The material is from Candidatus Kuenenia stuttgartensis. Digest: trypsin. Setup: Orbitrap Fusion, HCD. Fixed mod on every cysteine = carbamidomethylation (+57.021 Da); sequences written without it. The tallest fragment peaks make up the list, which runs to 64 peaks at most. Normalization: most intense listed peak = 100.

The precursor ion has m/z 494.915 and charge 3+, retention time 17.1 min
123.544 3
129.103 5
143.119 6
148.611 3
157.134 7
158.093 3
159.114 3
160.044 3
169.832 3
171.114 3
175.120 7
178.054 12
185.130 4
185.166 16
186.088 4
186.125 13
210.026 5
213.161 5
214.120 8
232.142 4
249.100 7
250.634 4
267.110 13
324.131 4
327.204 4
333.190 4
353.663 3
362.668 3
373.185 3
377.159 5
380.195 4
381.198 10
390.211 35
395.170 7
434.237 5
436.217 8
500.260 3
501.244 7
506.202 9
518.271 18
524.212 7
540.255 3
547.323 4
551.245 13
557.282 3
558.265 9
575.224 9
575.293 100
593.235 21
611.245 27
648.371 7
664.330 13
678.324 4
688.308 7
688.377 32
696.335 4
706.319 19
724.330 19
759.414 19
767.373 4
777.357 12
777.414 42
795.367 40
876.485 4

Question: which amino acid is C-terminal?
Arginine, i.e. R.

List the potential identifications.
EHGAESIALGQGTGR
Confidence: 99%

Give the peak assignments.
143.119,internal LG-28
157.134,internal IA-28
158.093,y1-17
171.114,internal LG
175.120,y1
185.130,internal IA
186.088,internal GQ
232.142,y2
249.100,b2-18
250.634,y5-18(2+)
267.110,b2
324.131,b3
333.190,y3
353.663,b7-18(2+)
362.668,b7(2+)
373.185,y4-17
377.159,b4-18
390.211,y4
395.170,b4
500.260,y5-18
501.244,y5-17
506.202,b5-18
518.271,y5
524.212,b5
557.282,y6-18
558.265,y6-17
575.293,y6
593.235,b6-18
611.245,b6
688.377,y7
696.335,a7
706.319,b7-18
724.330,b7
759.414,y8
767.373,a8
777.357,b8-18
795.367,b8

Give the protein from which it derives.
Similar to molybdopterin oxidoreductase, molybdopterin-containing subunit (kustc0546, Q1PVN8, Kuenenia stuttgartiensis), residues 129 to 143 (shared; other genes: 2).

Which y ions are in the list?
y1, y2, y3, y4, y5, y6, y7 and y8.

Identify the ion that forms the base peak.
The m/z 575.293 peak is y6, meaning the last 6 residues (GQGTGR), charge 1+.